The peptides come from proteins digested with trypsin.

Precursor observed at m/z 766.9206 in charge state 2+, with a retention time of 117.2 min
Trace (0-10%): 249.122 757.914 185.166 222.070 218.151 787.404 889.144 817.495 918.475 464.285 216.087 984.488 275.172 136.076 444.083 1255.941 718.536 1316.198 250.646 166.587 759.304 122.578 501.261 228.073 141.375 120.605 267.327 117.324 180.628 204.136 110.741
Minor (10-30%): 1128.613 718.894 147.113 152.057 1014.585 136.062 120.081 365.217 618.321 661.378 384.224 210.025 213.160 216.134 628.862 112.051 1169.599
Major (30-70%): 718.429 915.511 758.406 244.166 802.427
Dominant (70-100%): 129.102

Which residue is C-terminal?
Residue: lysine (K).

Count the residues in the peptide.
Its length is 13 residues.

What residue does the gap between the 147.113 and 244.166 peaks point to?
They sit 97.053 apart, and that matches proline (P) (residue mass 97.053).

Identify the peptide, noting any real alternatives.
EFKNVLSTLEQPK (very high, 99%)

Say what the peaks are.
- y1-H2O+, 129.102
- y8+, 915.511
- precursor-NH3++, 758.406
- y2+, 244.166
- y7+, 802.427
- y10+, 1128.613
- y1+, 147.113
- y9+, 1014.585
- imm F, 120.081
- b5+, 618.321
- y11++, 628.862
- a2+, 249.122
- precursor-H2O++, 757.914
- y4+, 501.261

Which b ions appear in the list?
b5.